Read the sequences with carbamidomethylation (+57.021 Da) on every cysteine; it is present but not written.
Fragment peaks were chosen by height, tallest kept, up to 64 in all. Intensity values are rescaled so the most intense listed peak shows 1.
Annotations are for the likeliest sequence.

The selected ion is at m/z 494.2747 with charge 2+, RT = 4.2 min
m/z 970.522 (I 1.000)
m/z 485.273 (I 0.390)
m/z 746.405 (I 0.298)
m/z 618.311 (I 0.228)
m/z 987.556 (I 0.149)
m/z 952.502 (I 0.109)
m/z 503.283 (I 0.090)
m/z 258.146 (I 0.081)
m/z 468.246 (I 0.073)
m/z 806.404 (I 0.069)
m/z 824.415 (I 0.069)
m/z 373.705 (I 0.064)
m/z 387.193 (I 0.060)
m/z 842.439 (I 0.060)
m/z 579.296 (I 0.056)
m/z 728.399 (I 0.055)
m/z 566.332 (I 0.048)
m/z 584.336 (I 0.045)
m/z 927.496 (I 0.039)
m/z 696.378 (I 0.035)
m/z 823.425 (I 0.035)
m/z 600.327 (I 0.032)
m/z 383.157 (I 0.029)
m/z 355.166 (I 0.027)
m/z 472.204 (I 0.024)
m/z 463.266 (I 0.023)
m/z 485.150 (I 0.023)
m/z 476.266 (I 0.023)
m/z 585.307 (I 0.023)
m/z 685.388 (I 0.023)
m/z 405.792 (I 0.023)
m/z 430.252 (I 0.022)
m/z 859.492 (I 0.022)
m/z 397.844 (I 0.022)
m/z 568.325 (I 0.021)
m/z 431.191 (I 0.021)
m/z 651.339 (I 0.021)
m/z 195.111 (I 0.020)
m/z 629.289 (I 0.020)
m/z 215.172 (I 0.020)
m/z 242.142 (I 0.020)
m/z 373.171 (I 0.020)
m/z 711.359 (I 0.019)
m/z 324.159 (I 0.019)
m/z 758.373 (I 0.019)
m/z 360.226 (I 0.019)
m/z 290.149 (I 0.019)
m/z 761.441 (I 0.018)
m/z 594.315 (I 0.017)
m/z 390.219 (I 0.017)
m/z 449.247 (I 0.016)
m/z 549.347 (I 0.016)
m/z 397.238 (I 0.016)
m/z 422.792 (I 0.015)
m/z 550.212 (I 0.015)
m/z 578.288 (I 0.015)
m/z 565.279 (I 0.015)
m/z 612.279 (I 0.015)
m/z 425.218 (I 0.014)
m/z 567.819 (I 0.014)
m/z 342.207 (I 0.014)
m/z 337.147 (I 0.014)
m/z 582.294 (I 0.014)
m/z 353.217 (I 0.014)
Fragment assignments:
y4	503.28
y5	618.31
y6	746.41
y6²⁺	373.71
y7	859.49
y7²⁺	430.25
b4	485.27
b5	584.34
y2-H2O	258.15
y3-NH3	387.19
y6-H2O	728.40
b3-NH3	353.22
b4-NH3	468.25
b5-H2O	566.33
b7-H2O	823.43
b7-NH3	824.42
int(DVQE)	472.20
ID: QIKDVQEK
Confidence: firm, 99%
PTMs: none | Molecular formula: C42H74N12O15 | Theoretical neutral mass: 986.5397 Da | Backbone bonds with an ion: 5 of 7 | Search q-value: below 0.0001 | Protein's organism: Flavobacterium johnsoniae | Measured neutral mass: 986.535 Da | Order not shown by the fragments: Q6-K8

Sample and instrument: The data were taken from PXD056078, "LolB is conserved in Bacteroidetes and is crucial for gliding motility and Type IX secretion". Species sampled: Flavobacterium johnsoniae. Proteins were proteolysed with trypsin. Acquisition instrument: timsTOF Pro.